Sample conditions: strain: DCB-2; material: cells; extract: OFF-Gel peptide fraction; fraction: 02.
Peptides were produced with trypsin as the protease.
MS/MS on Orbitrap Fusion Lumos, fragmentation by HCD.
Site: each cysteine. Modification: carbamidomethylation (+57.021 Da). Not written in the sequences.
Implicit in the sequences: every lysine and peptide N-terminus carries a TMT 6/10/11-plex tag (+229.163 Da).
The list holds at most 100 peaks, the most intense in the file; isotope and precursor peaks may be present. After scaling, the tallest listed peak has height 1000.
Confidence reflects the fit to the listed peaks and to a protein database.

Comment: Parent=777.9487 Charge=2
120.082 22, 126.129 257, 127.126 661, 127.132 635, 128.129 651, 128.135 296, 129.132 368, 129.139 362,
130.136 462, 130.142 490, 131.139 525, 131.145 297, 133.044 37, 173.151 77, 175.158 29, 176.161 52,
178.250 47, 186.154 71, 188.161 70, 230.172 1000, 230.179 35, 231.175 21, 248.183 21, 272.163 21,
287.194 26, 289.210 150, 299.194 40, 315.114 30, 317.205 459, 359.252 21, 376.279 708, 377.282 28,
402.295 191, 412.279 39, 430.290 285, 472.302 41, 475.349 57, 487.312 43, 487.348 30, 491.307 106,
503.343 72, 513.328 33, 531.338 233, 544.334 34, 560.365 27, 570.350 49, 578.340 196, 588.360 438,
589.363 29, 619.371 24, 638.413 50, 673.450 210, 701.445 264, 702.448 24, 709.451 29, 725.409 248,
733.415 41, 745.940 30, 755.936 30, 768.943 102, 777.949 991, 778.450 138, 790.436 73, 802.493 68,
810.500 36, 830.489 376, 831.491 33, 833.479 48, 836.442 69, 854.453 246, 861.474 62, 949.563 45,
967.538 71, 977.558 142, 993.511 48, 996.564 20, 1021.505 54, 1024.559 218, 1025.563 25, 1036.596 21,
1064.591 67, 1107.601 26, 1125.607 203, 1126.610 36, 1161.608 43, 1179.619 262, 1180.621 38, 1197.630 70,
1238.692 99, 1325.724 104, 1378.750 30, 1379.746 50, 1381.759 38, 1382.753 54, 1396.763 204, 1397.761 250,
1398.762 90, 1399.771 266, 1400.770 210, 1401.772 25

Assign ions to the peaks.
120.082: immonium F
126.129: reporter ion
127.126: reporter ion
127.132: reporter ion
128.129: reporter ion
128.135: reporter ion
129.132: reporter ion
129.139: reporter ion
130.136: reporter ion
130.142: reporter ion
131.139: reporter ion
131.145: reporter ion
230.172: whole tag
231.175: whole tag+i
272.163: int. LTG
289.210: a1
317.205: b1
359.252: y1-NH3
376.279: y1
377.282: y1+i
402.295: a2
412.279: b2-H2O
430.290: b2
491.307: y2
503.343: a3
513.328: b3-H2O
531.338: b3
560.365: a4
570.350: b4-H2O
578.340: y3
588.360: b4
589.363: b4+i
673.450: a5
701.445: b5
702.448: b5+i
725.409: y4
768.943: p-H2O(2+)
777.949: p(2+)
778.450: p(2+)+i
802.493: a6
830.489: b6
831.491: b6+i
836.442: y5-H2O
854.453: y5
949.563: a7
967.538: y6
977.558: b7
1024.559: y7
1025.563: y7+i
1036.596: a8
1064.591: b8
1107.601: y8-H2O
1125.607: y8
1126.610: y8+i
1161.608: b9-H2O
1179.619: b9
1180.621: b9+i
1238.692: y9

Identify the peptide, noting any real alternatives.
- SLTGIEFSDK 99%

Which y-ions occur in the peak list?
y1, y2, y3, y4, y5, y6, y7, y8 and y9.